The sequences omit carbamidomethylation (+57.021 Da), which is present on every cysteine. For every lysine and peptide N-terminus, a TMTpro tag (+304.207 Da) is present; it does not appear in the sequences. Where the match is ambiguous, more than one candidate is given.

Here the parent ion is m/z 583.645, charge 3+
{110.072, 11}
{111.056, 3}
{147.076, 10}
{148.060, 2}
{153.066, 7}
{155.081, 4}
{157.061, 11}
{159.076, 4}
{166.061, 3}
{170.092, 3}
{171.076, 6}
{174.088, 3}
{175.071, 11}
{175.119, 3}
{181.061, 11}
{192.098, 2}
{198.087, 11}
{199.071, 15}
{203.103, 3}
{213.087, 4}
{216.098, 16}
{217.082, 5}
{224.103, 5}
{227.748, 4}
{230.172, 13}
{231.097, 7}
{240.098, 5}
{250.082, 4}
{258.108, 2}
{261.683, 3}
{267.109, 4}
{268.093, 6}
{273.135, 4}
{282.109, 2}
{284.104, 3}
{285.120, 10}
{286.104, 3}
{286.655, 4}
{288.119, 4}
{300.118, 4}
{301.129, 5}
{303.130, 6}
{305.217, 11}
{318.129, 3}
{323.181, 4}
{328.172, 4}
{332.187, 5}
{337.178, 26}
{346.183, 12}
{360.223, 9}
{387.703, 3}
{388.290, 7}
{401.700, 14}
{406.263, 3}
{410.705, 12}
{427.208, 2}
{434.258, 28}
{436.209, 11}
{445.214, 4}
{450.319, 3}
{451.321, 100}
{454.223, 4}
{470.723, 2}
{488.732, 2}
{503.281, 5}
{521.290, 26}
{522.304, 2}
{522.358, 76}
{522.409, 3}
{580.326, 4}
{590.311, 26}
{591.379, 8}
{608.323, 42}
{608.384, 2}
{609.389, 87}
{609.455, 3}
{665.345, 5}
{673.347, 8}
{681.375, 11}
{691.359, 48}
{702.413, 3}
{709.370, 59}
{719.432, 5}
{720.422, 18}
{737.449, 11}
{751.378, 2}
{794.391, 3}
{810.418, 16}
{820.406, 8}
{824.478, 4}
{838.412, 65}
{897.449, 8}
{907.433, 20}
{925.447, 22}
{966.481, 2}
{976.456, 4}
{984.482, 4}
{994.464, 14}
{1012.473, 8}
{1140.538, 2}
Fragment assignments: 451.321 [y1], 522.358 [y2], 261.683 [y2++], 609.389 [y3], 737.449 [y4], 824.478 [y5], 434.258 [b1], 521.290 [b2], 608.323 [b3], 709.370 [b4], 838.412 [b5], 925.447 [b6], 1012.473 [b7], 1140.538 [b8], 591.379 [y3-H2O], 719.432 [y4-H2O], 720.422 [y4-NH3], 360.223 [y4-H2O++], 503.281 [b2-H2O], 590.311 [b3-H2O], 691.359 [b4-H2O], 820.406 [b5-H2O], 907.433 [b6-H2O], 994.464 [b7-H2O], 406.263 [a1], 580.326 [a3], 681.375 [a4], 810.418 [a5], 897.449 [a6], 984.482 [a7], 147.076 [internal SS-CO], 157.061 [internal SS-H2O], 159.076 [internal SA], 175.071 [internal SS], 198.087 [internal SQ-H2O], 199.071 [internal ES-H2O], 203.103 [internal TE-CO], 213.087 [internal TE-H2O], 216.098 [internal SQ], 217.082 [internal ES], 231.097 [internal TE], 285.120 [internal SSQ-H2O], 300.118 [internal STE-H2O], 303.130 [internal SSQ], 318.129 [internal STE], 305.217 [cleaved tag]
Candidates, best first:
1) ESSTESSQSAK (near certain, 99%)
PTMs: only the fixed ones
Intensity explained: 76%
Bonds covered: 10 of 10
Protein: Chloride channel CLIC-like protein 1 (CLCC1, Q96S66)
Position in protein: 485-495
Taxon: Homo sapiens
Measured neutral mass: 1747.913 Da
Residues the ladder does not order: none

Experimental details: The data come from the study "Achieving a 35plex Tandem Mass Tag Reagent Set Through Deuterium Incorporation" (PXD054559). Sample: Homo sapiens. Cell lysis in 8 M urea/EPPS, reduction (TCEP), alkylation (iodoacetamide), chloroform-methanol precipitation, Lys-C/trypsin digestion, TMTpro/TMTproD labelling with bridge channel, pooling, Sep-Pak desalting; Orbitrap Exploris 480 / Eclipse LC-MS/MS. The sample: material: cells. The peptides result from digestion with trypsin. The data were collected using HCD fragmentation.